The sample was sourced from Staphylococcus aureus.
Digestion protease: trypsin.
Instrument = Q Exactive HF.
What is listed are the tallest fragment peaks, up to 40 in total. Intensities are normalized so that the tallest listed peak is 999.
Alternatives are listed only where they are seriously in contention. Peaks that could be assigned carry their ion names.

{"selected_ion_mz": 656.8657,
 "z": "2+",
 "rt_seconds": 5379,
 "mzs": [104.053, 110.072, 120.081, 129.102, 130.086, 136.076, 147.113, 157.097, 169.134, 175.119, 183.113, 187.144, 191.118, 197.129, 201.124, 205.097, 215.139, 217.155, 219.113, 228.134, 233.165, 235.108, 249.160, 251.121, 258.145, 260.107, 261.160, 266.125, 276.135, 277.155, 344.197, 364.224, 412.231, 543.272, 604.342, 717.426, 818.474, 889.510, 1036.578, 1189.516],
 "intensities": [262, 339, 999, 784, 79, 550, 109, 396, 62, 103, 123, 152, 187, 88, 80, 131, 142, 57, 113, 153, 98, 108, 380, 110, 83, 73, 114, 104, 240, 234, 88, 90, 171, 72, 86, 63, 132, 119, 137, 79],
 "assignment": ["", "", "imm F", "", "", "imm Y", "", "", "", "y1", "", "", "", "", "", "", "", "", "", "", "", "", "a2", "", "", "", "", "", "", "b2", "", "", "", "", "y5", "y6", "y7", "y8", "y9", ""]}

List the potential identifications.
YLFATIQTLSR
How sure: 0.99
Apparently also in the isolation window: GVAFGAMFSDSEDLMHQK, 3+, precursor 657.30. Ions: y1 147.113, b2 157.097, b3 228.134, y3 412.231, y4 543.272, y10 1189.516